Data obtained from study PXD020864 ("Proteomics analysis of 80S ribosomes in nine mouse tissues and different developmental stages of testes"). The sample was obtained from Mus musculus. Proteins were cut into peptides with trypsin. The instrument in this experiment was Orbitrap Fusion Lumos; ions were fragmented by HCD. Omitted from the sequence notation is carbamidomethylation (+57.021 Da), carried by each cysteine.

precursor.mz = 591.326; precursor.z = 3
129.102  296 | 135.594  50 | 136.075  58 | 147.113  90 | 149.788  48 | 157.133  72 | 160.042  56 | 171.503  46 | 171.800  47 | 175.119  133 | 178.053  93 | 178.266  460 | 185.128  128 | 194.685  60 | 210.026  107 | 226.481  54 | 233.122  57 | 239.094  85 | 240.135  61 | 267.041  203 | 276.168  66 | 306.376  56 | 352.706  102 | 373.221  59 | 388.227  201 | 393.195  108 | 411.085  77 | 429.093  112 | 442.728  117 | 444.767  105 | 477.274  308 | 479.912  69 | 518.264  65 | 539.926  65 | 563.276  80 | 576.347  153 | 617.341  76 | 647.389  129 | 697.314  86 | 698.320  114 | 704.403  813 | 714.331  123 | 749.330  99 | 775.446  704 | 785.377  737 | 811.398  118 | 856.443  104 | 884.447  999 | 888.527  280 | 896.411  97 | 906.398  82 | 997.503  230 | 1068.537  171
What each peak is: y_1 +R = 175.12; y_4 +SSK = 477.27; y_5 +V = 576.35; y_6 +A = 647.39; y_7 +G = 704.40; y_7++ = 352.71; y_8 +A = 775.45; y_8++ = 388.23; y_9 +L = 888.53; y_9++ = 444.77; b_6 = 714.33; b_7 +A = 785.38; b_7++ = 393.20; b_8 +V = 884.45; b_8++ = 442.73; y_3-NH3 = 373.22; b_6-NH3 = 697.31; internal-LA-CO = 157.13; internal-LA = 185.13
Putative IDs: {"LREDAEAVLAGAVSSKR": "99%"}
Explained intensity: 60% | Protein: Mitochondrial coenzyme A transporter SLC25A42 (Slc25a42, Q8R0Y8) | Protein's organism: Mus musculus